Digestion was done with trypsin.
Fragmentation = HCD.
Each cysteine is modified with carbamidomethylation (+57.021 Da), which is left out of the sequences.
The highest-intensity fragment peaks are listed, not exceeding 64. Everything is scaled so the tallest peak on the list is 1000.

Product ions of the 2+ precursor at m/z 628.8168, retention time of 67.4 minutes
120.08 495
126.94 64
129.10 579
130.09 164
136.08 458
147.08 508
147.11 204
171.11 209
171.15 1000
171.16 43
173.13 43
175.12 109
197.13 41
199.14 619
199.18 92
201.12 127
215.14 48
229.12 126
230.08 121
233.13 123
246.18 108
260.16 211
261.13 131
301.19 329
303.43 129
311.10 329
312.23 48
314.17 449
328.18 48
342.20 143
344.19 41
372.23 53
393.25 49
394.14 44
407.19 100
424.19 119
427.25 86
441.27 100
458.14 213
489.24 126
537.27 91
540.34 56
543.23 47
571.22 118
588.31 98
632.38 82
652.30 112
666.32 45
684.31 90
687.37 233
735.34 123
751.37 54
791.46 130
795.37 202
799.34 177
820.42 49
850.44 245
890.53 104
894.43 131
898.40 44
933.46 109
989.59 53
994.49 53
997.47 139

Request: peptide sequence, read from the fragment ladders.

The uncharged mass of the precursor at m/z 628.8168 (2+) is 1255.619 Da.

y ions: C-terminus first, starting mass water plus a proton (19.018):
y 147.08: +128.06 = a gap consistent with Q, or A + G
y 260.16: +113.08 = L/I
y 407.19: +147.03 = M(+15.99)
Difference between MH+ and the last y ion: 849.44 = a stretch that the mass alone does not identify

b-ion series, N-terminus onward, starting at 1.007 (a proton):
b2 199.14: +198.13 = maybe V + V
b3 314.17: +115.03 = D
b4 427.25: +113.08 = L/I
b5 540.34: +113.09 = L/I
b6 687.37: +147.03 = M(+15.99)
b7 850.44: +163.07 = Y
b8 997.47: +147.03 = M(+15.99)
Last b ion to MH+ minus water: 241.15 = a gap consistent with L/I + Q

The steps fix <198.13>DLLM(ox)YM(ox)L<128.06>, where a mass stands for residues that they leave open. L is written for L/I.

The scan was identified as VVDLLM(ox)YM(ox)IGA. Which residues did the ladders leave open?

198.13: VV, 198.137 by calculation
128.06: GA, 128.059 by calculation
Calculated mass 1255.619 Da; observed 1255.619 Da.

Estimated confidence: 99%
Interpreted peaks: 136.08 = imm(Y) | 147.08 = y2 | 171.15 = a2 | 199.14 = b2 | 260.16 = y3 | 314.17 = b3 | 328.18 = internal VDL | 342.20 = internal DLL | 407.19 = y4 | 424.19 = internal LM(ox)Y | 427.25 = b4 | 441.27 = internal VDLL | 458.14 = internal M(ox)YM(ox) | 489.24 = internal DLLM(ox) | 537.27 = internal LLM(ox)Y | 540.34 = b5 | 571.22 = internal LM(ox)YM(ox) | 687.37 = b6 | 850.44 = b7 | 994.49 = y9-CH4SO | 997.47 = b8